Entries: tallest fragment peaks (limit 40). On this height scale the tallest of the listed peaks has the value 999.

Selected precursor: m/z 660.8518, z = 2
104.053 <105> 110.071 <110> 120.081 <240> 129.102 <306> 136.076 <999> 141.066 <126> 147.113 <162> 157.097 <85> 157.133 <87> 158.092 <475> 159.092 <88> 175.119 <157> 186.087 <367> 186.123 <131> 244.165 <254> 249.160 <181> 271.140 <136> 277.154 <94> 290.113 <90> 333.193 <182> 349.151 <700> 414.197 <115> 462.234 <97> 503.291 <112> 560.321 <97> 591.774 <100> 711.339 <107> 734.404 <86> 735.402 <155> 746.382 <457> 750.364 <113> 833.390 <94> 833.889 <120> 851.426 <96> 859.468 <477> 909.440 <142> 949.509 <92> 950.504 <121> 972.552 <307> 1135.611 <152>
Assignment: NAYLLGENLWK - 99%
Elemental formula: C62H93N15O17
Precursor error: +1.3 ppm
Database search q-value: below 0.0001
Observed mass: 1319.689 Da
Labelled peaks:
147.113: y1
333.193: y2
560.321: y4
746.382: y6
859.468: y7
972.552: y8
1135.611: y9
186.087: b2
349.151: b3
462.234: b4
129.102: y1-18
158.092: a2
249.160: YL-28 internal
277.154: YL internal
414.197: LGEN internal
136.076: Imm-Y
159.092: Imm-W

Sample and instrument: organism=Maribacter sp. MAR_2009_72. Sample details: strain: MAR_2009_72 (DSM 29384); material: cells; medium: HaHa_100V with 0.3 g/L casamino acids; treatment: galactose; dose: 2 g/L; time: harvest at OD600 0.25. Digestion protease: trypsin. Which instrument and fragmentation? Q Exactive HF and HCD.